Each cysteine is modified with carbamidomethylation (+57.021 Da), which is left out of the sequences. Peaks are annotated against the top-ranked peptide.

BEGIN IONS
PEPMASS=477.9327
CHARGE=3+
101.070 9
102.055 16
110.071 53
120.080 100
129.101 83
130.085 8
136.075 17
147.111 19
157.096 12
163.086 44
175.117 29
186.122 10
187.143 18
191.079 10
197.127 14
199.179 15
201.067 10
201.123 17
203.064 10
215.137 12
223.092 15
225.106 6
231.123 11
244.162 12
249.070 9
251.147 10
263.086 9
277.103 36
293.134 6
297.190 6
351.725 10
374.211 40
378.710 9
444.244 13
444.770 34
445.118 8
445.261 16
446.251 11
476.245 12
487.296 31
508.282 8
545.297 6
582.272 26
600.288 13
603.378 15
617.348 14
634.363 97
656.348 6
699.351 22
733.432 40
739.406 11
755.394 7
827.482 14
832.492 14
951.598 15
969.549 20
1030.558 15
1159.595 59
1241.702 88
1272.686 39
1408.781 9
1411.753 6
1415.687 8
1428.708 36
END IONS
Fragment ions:
175.117  y1
374.211  y3
487.296  y4
634.363  y5
733.432  y6
832.492  y7
969.549  y8
1241.702  y11
191.079  b1
600.288  b5
699.351  b6
582.272  b5-H2O
163.086  a1
186.122  int(GK)
101.070  immonium Q
110.071  immonium H
120.080  immonium F
Putative peptide: (+43.01)-FSGKHVVFIAQR [very likely]
Monoisotopic mass: 1430.7783 Da; Precursor mass error: -1.4 ppm; Bond coverage: 8 of 11; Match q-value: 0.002; From protein: Small ribosomal subunit protein eS7 (RPS7, P62081); Location: 87-98; Precursor neutral mass: 1430.776 Da

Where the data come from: Species in the dataset: Homo sapiens and Mus musculus. Sample details: method: HCD, Orbitrap MS/MS peak list (MaxQuant). The proteins had been digested by trypsin. Fragments with a clear isotope pattern were recalculated as singly charged ions.